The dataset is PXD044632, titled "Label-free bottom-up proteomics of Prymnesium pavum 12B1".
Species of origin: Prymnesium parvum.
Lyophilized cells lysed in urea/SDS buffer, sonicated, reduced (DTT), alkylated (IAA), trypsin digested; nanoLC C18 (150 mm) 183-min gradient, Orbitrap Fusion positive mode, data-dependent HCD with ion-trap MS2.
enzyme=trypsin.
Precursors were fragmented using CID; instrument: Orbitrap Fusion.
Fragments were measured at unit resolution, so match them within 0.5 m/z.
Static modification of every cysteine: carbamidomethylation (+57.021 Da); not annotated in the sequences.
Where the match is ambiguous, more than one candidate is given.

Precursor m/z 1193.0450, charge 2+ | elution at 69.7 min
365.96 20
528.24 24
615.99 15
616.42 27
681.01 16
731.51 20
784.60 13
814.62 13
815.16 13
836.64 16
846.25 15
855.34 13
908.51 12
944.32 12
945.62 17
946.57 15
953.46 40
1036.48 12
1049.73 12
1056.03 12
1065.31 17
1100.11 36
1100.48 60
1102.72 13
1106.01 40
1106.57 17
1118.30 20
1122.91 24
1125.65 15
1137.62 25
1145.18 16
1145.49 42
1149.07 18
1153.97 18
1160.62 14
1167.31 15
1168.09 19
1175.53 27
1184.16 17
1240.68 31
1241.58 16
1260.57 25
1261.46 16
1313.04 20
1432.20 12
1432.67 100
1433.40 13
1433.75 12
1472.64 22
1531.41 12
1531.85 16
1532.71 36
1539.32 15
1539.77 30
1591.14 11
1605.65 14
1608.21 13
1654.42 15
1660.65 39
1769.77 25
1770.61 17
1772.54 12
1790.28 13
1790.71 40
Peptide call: ADKPAIEEVGDDAEVDDSGVEPK, 90%
Molecular formula: C99H157N25O43; Calculated mass: 2384.0867 Da; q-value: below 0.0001; Species: Prymnesium parvum
What each peak is:
mz,ion
616.42,y6
731.51,y7
836.64,b8-18
846.25,y8
945.62,y9
953.46,b9
1100.48,y21^2
1125.65,b11
1145.49,y11
1184.16,precursor-18^2
1240.68,b12
1241.58,b12 isotope
1260.57,y12
1261.46,y12 isotope
1432.67,y14
1531.85,y15
1539.77,b15
1660.65,y16
1769.77,b17
1770.61,b17 isotope